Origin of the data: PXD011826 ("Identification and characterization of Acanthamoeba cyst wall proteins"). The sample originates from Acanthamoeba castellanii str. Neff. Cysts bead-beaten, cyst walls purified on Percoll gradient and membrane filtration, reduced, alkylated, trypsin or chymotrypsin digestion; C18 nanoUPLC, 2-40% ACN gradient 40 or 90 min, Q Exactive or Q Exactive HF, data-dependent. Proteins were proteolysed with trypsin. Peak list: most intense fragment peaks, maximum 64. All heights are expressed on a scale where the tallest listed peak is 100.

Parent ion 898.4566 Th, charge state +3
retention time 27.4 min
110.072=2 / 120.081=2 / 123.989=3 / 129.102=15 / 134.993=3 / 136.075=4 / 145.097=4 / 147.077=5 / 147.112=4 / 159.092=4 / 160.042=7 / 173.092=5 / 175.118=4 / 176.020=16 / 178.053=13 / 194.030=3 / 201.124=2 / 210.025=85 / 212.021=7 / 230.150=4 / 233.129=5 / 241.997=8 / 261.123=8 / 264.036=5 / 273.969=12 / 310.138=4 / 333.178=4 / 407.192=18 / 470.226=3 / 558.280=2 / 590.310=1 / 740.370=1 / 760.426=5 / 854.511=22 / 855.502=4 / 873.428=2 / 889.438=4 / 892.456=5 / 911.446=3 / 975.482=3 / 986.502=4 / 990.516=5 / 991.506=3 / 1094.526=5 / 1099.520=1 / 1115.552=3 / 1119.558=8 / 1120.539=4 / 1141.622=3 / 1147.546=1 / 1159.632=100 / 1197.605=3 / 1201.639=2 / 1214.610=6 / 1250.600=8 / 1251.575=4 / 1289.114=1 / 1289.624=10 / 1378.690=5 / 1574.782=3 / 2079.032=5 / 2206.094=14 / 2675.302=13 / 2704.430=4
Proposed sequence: TAESVKQEIEVTKMETEGLTGVGEK
Estimated confidence: 99%
Elemental formula: C113H193N29O44S | Calculated mass: 2692.3477 Da | Mass error: +0.1 ppm | Share of listed intensity explained: 22% | Cleavages seen: 15 of 24 | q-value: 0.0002 | Protein's organism: Acanthamoeba castellanii | Measured neutral mass: 2692.348 Da | Order taken from the database: T1-A2, E3-V5, K6-Q7, T16-E17, G18-L19, T20-V22, G23-E24
Fragment assignments: 147.112 y1 | 333.178 y3 | 590.310 y6 | 760.426 y8 | 990.516 y10 | 1119.558 y11 | 1250.600 y12 | 1378.690 y13 | 740.370 y14²⁺ | 975.482 y18²⁺ | 2206.094 y20 | 173.092 b2 | 873.428 b8 | 986.502 b9 | 1115.552 b10 | 558.280 b10²⁺ | 1214.610 b11 | 1574.782 b14 | 129.102 y1-H2O | 470.226 b5-H2O | 1197.605 b11-NH3 | 1094.526 b20-NH3²⁺ | 145.097 a2 | 892.456 prec-H2O³⁺